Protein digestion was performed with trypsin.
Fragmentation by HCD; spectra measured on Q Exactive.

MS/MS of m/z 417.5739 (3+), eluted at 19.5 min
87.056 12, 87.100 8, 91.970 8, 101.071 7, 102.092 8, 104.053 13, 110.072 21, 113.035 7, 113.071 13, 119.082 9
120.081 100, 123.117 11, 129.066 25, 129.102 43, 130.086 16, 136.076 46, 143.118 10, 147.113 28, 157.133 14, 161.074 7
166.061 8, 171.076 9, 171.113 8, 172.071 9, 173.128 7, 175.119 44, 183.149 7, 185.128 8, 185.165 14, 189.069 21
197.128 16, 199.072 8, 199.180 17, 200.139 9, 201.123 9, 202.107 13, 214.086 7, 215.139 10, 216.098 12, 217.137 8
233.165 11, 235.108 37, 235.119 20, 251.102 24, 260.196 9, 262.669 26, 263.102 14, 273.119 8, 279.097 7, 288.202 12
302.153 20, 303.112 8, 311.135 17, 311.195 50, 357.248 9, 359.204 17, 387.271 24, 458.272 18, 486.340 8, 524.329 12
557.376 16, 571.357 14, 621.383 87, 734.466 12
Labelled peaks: {"175.119": "y1+", "288.202": "y2+", "387.271": "y3+", "524.329": "y4+", "262.669": "y4++", "621.383": "y5+", "311.195": "y5++", "734.466": "y6+", "216.098": "b2+", "273.119": "b3+", "199.072": "b2-NH3+", "302.153": "int GML", "303.112": "int NGM", "87.056": "N immonium", "104.053": "M immonium", "110.072": "H immonium"}
Peptide candidates:
- TNGMLLPHVIR, 99%
Formula: C55H95N17O14S | Precursor mass error: +2.7 ppm | Precursor neutral mass: 1249.700 Da | Order not fixed by the main ion series: T1-N2, M4-L5